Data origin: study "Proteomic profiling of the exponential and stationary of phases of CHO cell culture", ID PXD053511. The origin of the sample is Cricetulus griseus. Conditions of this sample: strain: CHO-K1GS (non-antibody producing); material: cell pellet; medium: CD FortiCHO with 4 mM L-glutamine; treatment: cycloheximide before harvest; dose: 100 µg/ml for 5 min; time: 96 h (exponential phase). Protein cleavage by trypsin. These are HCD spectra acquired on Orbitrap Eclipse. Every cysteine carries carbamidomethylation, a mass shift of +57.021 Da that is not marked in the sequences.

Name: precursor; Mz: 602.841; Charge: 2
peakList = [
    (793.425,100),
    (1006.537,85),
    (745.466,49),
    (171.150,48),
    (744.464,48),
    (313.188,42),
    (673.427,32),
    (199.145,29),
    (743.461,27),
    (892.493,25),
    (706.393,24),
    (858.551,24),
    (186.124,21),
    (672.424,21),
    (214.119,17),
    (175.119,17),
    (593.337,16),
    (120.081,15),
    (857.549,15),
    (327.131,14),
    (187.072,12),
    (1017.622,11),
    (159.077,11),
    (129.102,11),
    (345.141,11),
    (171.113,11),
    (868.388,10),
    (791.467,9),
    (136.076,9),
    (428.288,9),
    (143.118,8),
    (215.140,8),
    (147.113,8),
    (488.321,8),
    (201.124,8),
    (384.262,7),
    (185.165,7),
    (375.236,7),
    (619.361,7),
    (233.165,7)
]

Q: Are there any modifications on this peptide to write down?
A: No.

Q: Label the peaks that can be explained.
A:
175.12  y1
375.24  y3
488.32  y4
619.36  y5
706.39  y6
793.43  y7
892.49  y8
1006.54  y9
199.15  b2
313.19  b3
171.15  a2
186.12  internal VN-CO
201.12  internal LS
214.12  internal VN

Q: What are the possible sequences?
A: VVNVSSMLSLR, probability 99%

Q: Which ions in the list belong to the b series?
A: b2 and b3.

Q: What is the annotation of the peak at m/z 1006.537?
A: The ion at m/z 1006.537 is y9, corresponding to the last 9 residues (NVSSMLSLR), charge 1+.

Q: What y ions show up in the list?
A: y1, y3, y4, y5, y6, y7, y8 and y9.

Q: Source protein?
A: Carbonyl reductase (NADPH) (CHCR2, Q924V2), residues 135 to 145.